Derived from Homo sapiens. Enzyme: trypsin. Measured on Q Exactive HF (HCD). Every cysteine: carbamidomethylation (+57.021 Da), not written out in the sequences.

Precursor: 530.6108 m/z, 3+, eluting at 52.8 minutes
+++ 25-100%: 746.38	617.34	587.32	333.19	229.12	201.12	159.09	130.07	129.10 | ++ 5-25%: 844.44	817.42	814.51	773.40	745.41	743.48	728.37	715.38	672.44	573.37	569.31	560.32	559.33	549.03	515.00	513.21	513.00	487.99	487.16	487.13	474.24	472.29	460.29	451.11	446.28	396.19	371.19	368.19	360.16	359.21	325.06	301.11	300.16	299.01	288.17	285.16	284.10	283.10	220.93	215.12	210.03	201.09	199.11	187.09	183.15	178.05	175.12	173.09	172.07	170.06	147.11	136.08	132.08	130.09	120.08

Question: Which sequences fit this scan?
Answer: KVMLDWAEGNLWK
Posterior probability: 99%

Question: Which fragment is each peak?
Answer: 129.10 (y1-H2O+); 130.09 (y1-NH3+); 147.11 (y1+); 159.09 (immonium W); 172.07 (int(GN)); 173.09 (int(AE-CO)); 201.09 (int(AE)); 201.12 (int(LD-CO)); 229.12 (int(LD)); 283.10 (int(EGN-H2O)); 285.16 (int(GNL)); 301.11 (int(EGN)); 333.19 (y2+); 359.21 (b3+); 360.16 (int(MLD)); 446.28 (y3+); 472.29 (b4+); 559.33 (a5+); 560.32 (y4+); 569.31 (b5-H2O+); 587.32 (b5+); 617.34 (y5+); 728.37 (y6-H2O+); 745.41 (a6+); 746.38 (y6+); 773.40 (b6+); 817.42 (y7+); 844.44 (b7+)

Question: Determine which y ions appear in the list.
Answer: y1, y2, y3, y4, y5, y6 and y7.